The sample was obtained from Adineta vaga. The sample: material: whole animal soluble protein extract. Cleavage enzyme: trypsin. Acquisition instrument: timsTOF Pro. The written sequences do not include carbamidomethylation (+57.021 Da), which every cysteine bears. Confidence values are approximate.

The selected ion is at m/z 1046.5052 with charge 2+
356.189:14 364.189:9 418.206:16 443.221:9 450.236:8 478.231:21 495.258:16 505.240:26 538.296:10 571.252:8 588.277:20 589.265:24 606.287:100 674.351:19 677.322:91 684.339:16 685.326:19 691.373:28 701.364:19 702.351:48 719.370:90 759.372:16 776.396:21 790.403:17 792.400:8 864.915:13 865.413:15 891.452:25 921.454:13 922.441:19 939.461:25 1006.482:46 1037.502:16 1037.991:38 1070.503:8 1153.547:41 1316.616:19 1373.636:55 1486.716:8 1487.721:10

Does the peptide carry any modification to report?
No modifications to list.

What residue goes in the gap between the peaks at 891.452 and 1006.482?
The interval measures 115.030 and matches aspartate (D), residue mass 115.027.

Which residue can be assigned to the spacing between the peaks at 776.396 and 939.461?
The distance between the peaks is 163.065, which fits the residue mass of tyrosine (Y), 163.063.

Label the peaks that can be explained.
[(364.19, "b3"), (418.21, "y3"), (450.24, "a4"), (478.23, "b4"), (505.24, "y4"), (588.28, "b5-18"), (589.27, "b5-17"), (606.29, "b5"), (677.32, "y6"), (701.36, "b6-18"), (702.35, "b6-17"), (719.37, "b6"), (759.37, "b7-17"), (776.40, "b7"), (790.40, "y7"), (864.92, "y15(2+)"), (865.41, "y15(2+) isotope"), (891.45, "y8"), (921.45, "y16(2+)"), (922.44, "b8-17"), (939.46, "b8"), (1006.48, "y9"), (1037.50, "prec-18(2+)"), (1037.99, "prec-17(2+)"), (1153.55, "y10"), (1316.62, "y11"), (1373.64, "y12"), (1486.72, "b13"), (1487.72, "b13 isotope")]

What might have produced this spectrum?
1. YSLNQIGYFDTLATSNER: 0.99

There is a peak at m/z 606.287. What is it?
The annotation at m/z 606.287 is b5, which stands for the first 5 residues (YSLNQ), charge 1+.